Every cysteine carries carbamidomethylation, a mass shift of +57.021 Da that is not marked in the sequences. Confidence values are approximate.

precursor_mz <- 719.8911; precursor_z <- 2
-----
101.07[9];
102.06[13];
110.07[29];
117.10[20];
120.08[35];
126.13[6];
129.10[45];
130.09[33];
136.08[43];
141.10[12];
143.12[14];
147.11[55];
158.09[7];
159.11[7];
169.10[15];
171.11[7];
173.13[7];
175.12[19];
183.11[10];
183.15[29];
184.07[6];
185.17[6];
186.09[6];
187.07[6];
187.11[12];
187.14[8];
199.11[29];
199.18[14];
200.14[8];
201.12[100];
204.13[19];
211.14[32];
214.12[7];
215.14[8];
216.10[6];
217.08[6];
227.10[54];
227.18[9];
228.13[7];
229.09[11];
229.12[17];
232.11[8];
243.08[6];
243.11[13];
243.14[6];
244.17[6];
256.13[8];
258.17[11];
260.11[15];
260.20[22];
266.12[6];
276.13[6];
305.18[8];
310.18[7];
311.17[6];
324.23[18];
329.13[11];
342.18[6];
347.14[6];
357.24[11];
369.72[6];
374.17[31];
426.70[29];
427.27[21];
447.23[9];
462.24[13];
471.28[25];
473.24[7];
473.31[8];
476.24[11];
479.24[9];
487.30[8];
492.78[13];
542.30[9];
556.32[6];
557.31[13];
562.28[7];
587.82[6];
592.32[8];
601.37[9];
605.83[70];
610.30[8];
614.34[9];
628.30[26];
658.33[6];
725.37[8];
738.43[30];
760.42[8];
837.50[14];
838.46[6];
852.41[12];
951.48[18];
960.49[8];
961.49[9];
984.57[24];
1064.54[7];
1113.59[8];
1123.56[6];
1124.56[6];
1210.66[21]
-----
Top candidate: DLPEFVHQNVLK, 99%
Mods: none
Chemical formula: C66H103N17O19
Calculated monoisotopic mass: 1437.7616 Da
Precursor error: +4.2 ppm
Share of listed intensity explained: 41%
Cleavages seen: 9 of 11
Protein: AO13 ankyrin (unc-44, Q17343)
Location: 1501-1512
Observed mass: 1437.768 Da
Identified fragments: 147.11 y1 | 260.20 y2 | 473.31 y4 | 601.37 y5 | 738.43 y6 | 369.72 y6^2+ | 837.50 y7 | 984.57 y8 | 492.78 y8^2+ | 557.31 y9^2+ | 1210.66 y10 | 605.83 y10^2+ | 229.12 b2 | 129.10 y1-18 | 130.09 y1-17 | 201.12 a2 | 342.18 int QNV | 374.17 int PEF | 473.24 int PEFV | 479.24 int VHQN | 610.30 int PEFVH | 101.07 imm(Q) | 102.06 imm(E) | 110.07 imm(H) | 120.08 imm(F)

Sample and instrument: The study covers Caenorhabditis elegans and Homo sapiens. The sample was digested using trypsin. Spectra from Q Exactive HF, fragmentation method HCD.